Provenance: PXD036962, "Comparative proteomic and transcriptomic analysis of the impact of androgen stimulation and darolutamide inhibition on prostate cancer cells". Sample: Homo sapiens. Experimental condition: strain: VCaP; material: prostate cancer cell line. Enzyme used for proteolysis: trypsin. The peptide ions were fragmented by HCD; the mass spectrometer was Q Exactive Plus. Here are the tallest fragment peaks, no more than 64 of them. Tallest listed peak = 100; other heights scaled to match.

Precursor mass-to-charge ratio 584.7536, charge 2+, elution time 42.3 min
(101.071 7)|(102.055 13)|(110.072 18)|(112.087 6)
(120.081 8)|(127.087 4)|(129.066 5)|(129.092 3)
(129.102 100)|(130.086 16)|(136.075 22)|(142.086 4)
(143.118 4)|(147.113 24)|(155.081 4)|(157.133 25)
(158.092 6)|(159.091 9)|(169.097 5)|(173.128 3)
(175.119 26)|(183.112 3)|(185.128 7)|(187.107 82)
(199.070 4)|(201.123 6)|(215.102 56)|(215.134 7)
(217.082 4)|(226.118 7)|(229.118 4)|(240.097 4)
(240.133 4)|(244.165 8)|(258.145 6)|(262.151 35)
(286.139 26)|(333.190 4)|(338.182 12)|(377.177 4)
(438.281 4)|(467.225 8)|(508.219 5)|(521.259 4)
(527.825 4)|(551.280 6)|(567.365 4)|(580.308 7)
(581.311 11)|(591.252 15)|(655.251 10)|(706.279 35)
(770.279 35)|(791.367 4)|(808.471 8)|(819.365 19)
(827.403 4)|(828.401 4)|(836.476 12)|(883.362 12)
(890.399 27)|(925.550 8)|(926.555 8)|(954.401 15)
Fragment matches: y1 = 175.119 | y2 = 262.151 | y3 = 377.177 | y4 = 508.219 | y5 = 655.251 | y6 = 770.279 | y7 = 883.362 | y8 = 954.401 | b2 = 215.102 | b3 = 286.139 | y1-NH3 = 158.092 | y5-CH4SO = 591.252 | y6-CH4SO = 706.279 | y7-CH4SO = 819.365 | y8-CH4SO = 890.399 | a2 = 187.107 | a3 = 258.145 | Imm-R-NH3 = 112.087
Matches:
* DVAIDM(ox)MDSR [0.95]
Mods: oxidation on M6; Precursor mass error: +2.3 ppm; Matched intensity: 49%; Bond coverage: 8 of 9; From protein: Syntaxin-5 (STX5, Q13190); Residues: 242-251; Protein's organism: Homo sapiens